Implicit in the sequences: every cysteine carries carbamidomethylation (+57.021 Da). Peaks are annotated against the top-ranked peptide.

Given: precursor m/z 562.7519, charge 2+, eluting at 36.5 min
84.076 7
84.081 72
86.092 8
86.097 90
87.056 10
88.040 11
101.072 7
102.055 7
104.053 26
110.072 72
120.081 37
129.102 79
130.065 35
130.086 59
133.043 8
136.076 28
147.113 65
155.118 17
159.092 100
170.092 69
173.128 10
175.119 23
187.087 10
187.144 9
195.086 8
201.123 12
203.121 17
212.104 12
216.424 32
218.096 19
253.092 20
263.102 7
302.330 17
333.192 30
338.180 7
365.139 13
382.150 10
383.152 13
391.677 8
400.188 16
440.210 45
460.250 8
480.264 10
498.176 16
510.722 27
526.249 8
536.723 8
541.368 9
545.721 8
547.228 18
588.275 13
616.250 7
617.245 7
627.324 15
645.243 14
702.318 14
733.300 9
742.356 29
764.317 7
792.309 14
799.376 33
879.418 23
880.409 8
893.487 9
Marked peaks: y1 +K (147.11) | y2 +W (333.19) | y3 +F (480.26) | y4 +F (627.32) | y5 +D (742.36) | y6 +H (879.42) | y6^2 (440.21) | b3 +NMH (383.15) | b4 +D (498.18) | b5 +F (645.24) | b6 +F (792.31) | y1-18 (129.10) | y1-17 (130.09) | b3-18 (365.14) | a1 (87.06) | a2 (218.10) | a6 (764.32) | internal HD (253.09) | internal DF (263.10) | internal HDFF (547.23) | K-17 immonium (84.08) | D immonium (88.04) | M immonium (104.05) | H immonium (110.07) | F immonium (120.08) | W immonium (159.09)
Putative IDs:
1. NMHDFFWK | 99%
Mods: none
Formula: C54H69N13O12S
Error: -1.5 ppm
Backbone bonds with an ion: 6 of 7
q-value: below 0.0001

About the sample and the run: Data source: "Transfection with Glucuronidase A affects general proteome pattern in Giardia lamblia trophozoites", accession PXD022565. This one is from Giardia duodenalis assemblage B. The sample: strain: WBC6; material: trophozoites; genotype: wild type (untransfected); medium: modified TYI-S-33. The proteins underwent trypsin digestion. Tandem mass spectra were obtained on Q Exactive HF by means of HCD fragmentation.